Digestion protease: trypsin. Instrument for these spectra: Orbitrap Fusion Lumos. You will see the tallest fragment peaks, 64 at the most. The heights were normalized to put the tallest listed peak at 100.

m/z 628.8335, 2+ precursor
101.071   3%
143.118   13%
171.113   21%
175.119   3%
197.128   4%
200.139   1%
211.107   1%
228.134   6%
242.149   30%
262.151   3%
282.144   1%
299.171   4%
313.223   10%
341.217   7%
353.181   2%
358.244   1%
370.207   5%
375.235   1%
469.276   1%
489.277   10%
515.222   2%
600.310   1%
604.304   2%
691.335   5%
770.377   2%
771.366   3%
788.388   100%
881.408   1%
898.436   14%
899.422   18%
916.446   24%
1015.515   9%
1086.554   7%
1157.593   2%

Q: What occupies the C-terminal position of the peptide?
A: The residue is arginine (R).

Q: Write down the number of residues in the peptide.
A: It has 12 residues.

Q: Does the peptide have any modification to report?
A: No modifications to list.

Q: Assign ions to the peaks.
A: 101.071 Imm-Q | 143.118 a2 | 171.113 b2 | 175.119 y1 | 200.139 int VQ-CO | 228.134 int VQ | 242.149 b3 | 262.151 y2 | 299.171 int AVQ | 313.223 a4 | 341.217 b4 | 370.207 int AAVQ | 375.235 y3 | 469.276 b5 | 489.277 y4 | 604.304 y5 | 691.335 y6 | 770.377 y7-H2O | 771.366 y7-NH3 | 788.388 y7 | 898.436 y8-H2O | 899.422 y8-NH3 | 916.446 y8 | 1015.515 y9 | 1086.554 y10 | 1157.593 y11

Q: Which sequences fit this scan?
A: VAAVQPSDNISR
Estimated confidence: very strong
Lower-ranked matches: -

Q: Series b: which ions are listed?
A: b2, b3, b4 and b5.